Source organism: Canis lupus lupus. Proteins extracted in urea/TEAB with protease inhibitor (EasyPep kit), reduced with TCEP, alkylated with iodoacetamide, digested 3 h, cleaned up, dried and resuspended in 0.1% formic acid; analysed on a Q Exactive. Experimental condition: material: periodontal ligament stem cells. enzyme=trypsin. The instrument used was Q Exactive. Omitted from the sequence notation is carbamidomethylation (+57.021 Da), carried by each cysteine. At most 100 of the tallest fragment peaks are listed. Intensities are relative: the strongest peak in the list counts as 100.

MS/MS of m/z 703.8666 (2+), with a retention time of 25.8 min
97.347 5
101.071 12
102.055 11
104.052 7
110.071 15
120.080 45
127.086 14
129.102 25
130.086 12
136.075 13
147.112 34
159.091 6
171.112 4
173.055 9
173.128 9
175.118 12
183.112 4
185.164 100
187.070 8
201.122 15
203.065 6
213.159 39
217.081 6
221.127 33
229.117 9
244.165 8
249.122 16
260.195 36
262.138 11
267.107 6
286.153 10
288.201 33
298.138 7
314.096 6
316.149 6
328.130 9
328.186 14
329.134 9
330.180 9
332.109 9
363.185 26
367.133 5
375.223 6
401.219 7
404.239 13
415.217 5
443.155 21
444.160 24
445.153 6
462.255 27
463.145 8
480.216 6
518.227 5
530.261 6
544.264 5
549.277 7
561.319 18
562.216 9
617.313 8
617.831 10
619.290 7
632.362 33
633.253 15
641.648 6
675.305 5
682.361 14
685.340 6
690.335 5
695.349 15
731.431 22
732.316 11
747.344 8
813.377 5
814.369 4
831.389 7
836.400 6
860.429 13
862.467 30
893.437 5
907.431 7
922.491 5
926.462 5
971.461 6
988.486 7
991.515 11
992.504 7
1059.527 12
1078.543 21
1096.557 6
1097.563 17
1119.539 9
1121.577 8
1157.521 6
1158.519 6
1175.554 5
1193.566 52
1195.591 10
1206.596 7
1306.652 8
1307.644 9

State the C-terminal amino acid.
That is lysine (K).

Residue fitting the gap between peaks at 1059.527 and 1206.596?
The step is 147.069; phenylalanine (F) has residue mass 147.068 and matches it.

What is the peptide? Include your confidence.
VTFAQLQEEVDK (confidence 0.90)

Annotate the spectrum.
imm Q 101.071, imm E 102.055, imm F 120.080, y1-H2O 129.102, y1-NH3 130.086, y1 147.112, a2 173.128, b2-H2O 183.112, b2 201.122, y2 262.138, b3-H2O 330.180, b4-H2O 401.219, y9++ 530.261, y5 619.290, p-NH3++ 695.349, y6 747.344, y7 860.429, y8-NH3 971.461, y8 988.486, y9 1059.527, y10 1206.596, y11 1307.644
Likely co-fragmented peptide: VLDSEMVAVVTDK/2 at m/z 703.37, with b2 213.159, b3 328.186, y3 363.185, b4 415.217, y4 462.255, y5 561.319, y6 632.362, y7 731.431, y8 862.467, y10 1078.543, y11 1193.566, y12 1306.652